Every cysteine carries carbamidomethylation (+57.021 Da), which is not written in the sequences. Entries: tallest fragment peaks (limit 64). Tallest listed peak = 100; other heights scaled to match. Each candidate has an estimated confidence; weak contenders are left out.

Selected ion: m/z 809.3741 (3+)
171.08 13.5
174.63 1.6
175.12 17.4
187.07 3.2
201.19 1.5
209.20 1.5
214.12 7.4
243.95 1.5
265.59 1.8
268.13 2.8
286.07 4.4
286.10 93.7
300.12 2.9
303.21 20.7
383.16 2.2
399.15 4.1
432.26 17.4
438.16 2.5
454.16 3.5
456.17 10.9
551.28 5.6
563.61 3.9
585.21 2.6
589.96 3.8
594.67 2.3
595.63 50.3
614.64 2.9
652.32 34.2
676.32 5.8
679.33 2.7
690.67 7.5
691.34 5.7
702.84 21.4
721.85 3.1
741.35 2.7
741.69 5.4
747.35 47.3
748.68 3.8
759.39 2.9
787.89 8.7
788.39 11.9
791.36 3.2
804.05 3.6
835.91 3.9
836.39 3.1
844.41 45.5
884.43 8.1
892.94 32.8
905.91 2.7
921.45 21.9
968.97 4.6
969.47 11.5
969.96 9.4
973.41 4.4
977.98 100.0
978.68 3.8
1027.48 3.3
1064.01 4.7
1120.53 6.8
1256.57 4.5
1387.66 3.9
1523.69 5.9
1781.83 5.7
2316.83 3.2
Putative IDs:
1. GEP[Oxidation]GDP[Oxidation]GPP[Oxidation]GLP[Oxidation]GTSVRDEDEKR	75%
Peak annotations:
| m/z | ion |
|---|---|
| 175.12 | y1 |
| 303.21 | y2 |
| 432.26 | y3 |
| 676.32 | y5 |
| 791.36 | y6 |
| 702.84 | y12(2+) |
| 759.39 | y13(2+) |
| 787.89 | y14(2+) |
| 844.41 | y15(2+) |
| 892.94 | y16(2+) |
| 921.45 | y17(2+) |
| 977.98 | y18(2+) |
| 1064.01 | y20(2+) |
| 1120.53 | y21(2+) |
| 747.35 | y21(3+) |
| 187.07 | b2 |
| 300.12 | b3 |
| 585.21 | b6 |
| 1387.66 | y12-17 |
| 835.91 | y15-17(2+) |
| 884.43 | y16-17(2+) |
| 968.97 | y18-18(2+) |
| 969.47 | y18-17(2+) |
| 454.16 | b5-18 |
| 171.08 | int. P[Oxidation]G |
| 268.13 | int. P[Oxidation]GP |
| 286.10 | int. P[Oxidation]GD |
| 383.16 | int. DP[Oxidation]GP |
| 399.15 | int. P[Oxidation]GDP[Oxidation] |
| 456.17 | int. P[Oxidation]GDP[Oxidation]G |
| 551.28 | int. P[Oxidation]GPP[Oxidation]GL |
| 788.39 | y14(2+) isotope |

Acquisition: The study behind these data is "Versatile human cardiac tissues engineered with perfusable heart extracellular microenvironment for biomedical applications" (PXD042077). This one is from Sus scrofa domesticus. Sample details: material: decellularized heart extracellular matrix hydrogel. Proteins were subjected to digestion with trypsin. Instrument = Q Exactive HF; fragmentation = HCD.